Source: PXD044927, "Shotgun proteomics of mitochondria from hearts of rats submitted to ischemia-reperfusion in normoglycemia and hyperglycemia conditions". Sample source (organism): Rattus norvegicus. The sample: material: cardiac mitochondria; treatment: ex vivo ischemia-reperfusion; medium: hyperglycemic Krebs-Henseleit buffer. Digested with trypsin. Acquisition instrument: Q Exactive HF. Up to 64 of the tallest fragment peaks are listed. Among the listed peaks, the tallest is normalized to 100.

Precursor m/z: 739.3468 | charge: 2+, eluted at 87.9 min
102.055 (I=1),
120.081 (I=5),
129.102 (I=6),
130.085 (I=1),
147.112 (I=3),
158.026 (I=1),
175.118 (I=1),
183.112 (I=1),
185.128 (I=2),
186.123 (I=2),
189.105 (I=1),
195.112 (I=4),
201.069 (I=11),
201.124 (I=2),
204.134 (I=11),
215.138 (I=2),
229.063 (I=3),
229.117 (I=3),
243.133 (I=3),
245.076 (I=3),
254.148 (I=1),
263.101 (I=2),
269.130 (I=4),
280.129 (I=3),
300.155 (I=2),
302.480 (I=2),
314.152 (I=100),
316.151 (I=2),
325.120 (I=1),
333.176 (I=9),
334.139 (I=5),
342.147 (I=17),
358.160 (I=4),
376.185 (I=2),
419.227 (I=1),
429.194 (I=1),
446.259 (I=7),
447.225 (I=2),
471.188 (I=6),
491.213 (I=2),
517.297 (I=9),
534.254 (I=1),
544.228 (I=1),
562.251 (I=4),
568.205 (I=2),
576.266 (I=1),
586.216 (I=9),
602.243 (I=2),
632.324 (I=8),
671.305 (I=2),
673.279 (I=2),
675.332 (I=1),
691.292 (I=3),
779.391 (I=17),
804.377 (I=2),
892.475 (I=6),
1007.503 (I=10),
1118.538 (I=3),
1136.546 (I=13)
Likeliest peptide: C(nem)LEDIFDALEGK
Conf.: 99%
Calculated monoisotopic mass: 1476.6806 Da; Intensity explained: 87%; Cleavages seen: 10 of 11; Species: Rattus norvegicus; Precursor neutral mass: 1476.679 Da; Residues the ladder does not order: C1-L2
Fragment ions:
102.055  immonium E
120.081  immonium F
129.102  y1-H2O
130.085  y1-NH3
147.112  y1
185.128  internal-AL
186.123  y2-H2O
201.069  a1
201.124  internal-DI-CO
204.134  y2
215.138  internal-LE-CO
229.117  internal-DI
243.133  internal-LE
245.076  internal-ED
263.101  internal-FD
300.155  internal-DAL
314.152  a2
316.151  y3-NH3
333.176  y3
334.139  internal-FDA
342.147  b2
358.160  internal-LED
376.185  internal-DIF
429.194  internal-DALE
446.259  y4
447.225  internal-IFDA
471.188  b3
491.213  internal-DIFD
517.297  y5
568.205  b4-H2O
586.216  b4
632.324  y6
779.391  y7
892.475  y8
1007.503  y9
1118.538  y10-H2O
1136.546  y10